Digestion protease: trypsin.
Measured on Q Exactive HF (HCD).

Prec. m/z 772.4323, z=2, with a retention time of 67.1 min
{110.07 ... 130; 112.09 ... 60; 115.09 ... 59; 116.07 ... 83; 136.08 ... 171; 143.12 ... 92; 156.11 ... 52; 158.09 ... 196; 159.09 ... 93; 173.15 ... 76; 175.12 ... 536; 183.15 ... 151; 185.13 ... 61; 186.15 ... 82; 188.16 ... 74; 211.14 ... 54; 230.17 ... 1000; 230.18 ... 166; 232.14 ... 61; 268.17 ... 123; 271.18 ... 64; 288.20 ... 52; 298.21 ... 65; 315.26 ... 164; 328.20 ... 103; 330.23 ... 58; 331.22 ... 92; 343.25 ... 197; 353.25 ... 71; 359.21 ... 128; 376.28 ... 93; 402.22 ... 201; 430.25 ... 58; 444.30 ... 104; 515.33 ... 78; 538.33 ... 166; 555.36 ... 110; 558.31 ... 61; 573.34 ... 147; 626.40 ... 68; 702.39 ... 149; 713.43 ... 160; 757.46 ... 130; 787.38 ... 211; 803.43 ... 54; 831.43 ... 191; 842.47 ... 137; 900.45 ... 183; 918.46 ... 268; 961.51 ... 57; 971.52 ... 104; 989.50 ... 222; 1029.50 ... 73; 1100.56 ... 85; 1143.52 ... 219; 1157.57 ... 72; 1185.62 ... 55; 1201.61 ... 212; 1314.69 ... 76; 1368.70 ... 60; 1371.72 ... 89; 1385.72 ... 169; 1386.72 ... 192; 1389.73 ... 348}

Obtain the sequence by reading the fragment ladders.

The 2+ precursor at m/z 772.4323 corresponds to a neutral mass of 1542.850 Da.

Reading from the C-terminal end, the y series starts at water plus a proton (19.018):
y1 175.12: +156.10 = R
y2 288.20: +113.08 = L/I
y(n) 555.36: +267.16 = unidentified residues
y(n) 626.40: +71.04 = A
y(n) 713.43: +87.03 = S
y(n) 842.47: +129.04 = E
y(n) 971.52: +129.05 = E
y(n) 1100.56: +129.04 = E
y(n) 1201.61: +101.05 = T
From the last y ion up to MH+: 342.25 = L/I with the terminal +229.16

Reading from the N-terminal end, the b series starts at a proton (1.007):
b1 343.25: +342.24 = L/I with the terminal +229.16
b2 444.30: +101.05 = T
b3 573.34: +129.04 = E
b4 702.39: +129.05 = E
b5 831.43: +129.04 = E
b6 918.46: +87.03 = S
b7 989.50: +71.04 = A

Result: [TMT6plex]-LTEEESA[gap 267.16]LR, incomplete where a mass is shown. L is written for L/I.

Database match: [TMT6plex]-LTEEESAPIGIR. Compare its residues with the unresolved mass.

- PIG: calculated 267.158, observed 267.16
Peptide mass: 1542.846 Da (calculated).

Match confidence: 0.99
Marked peaks: 230.17 whole tag, 175.12 y1, 918.46 b6, 989.50 b7, 1201.61 y11, 343.25 b1, 158.09 y1-17, 831.43 b5, 900.45 b6-18, 538.33 y5-17, 315.26 a1, 713.43 y7, 183.15 internal PI-28, 702.39 b4, 573.34 b3, 842.47 y8, 268.17 internal PIG, 555.36 y5, 444.30 b2, 971.52 y9, 328.20 y3-17, 1100.56 y10, 626.40 y6, 271.18 y2-17, 112.09 Imm-R-17, 961.51 a7, 803.43 a5, 211.14 internal PI, 288.20 y2